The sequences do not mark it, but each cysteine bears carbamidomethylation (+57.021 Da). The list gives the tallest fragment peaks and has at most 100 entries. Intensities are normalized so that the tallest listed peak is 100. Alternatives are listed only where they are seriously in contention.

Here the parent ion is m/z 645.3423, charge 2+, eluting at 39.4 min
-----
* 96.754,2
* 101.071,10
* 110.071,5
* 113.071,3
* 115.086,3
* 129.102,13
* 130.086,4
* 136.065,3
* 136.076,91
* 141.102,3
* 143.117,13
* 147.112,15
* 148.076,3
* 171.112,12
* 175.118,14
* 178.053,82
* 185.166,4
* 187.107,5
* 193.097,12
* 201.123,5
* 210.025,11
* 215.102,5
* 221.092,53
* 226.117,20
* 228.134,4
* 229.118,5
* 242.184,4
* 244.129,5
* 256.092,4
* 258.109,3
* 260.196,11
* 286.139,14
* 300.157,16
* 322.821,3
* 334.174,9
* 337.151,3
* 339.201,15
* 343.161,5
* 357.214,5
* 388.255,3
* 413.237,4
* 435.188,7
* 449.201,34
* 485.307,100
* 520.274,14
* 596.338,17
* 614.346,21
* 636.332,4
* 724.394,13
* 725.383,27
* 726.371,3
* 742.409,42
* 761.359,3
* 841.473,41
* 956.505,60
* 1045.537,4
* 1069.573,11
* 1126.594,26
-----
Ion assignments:
| m/z | ion |
|---|---|
| 147.112 | y1 +K |
| 260.196 | y2 +I |
| 388.255 | y3 +Q |
| 485.307 | y4 +P |
| 614.346 | y5 +E |
| 742.409 | y6 +Q |
| 841.473 | y7 +V |
| 956.505 | y8 +D |
| 1069.573 | y9 +L |
| 1126.594 | y10 +G |
| 221.092 | b2 +YG |
| 334.174 | b3 +L |
| 449.201 | b4 +D |
| 129.102 | y1-H2O |
| 130.086 | y1-NH3 |
| 242.184 | y2-H2O |
| 596.338 | y5-H2O |
| 724.394 | y6-H2O |
| 725.383 | y6-NH3 |
| 193.097 | a2 |
| 636.332 | precursor-H2O(2+) |
| 143.117 | int GL-CO |
| 171.112 | int GL |
| 187.107 | int DV-CO |
| 201.123 | int LD-CO |
| 215.102 | int DV |
| 226.117 | int PQ |
| 228.134 | int VQ |
| 229.118 | int LD |
| 258.109 | int QE |
| 286.139 | int GLD |
| 339.201 | int PQI |
| 343.161 | int DVQ |
| 101.071 | immonium Q |
| 136.076 | immonium Y |
Peptide call: YGLDVQEPQIK
Confidence: 99%
Modifications: none | Share of listed intensity explained: 78% | Protein's organism: Amycolatopsis mediterranei | Stretches of unproven order: none

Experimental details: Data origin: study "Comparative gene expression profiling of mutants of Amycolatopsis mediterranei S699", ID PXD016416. In terms of species, the sample is from Amycolatopsis mediterranei S699. Sample details: material: cells. The sample was digested using trypsin. Which instrument? Q Exactive.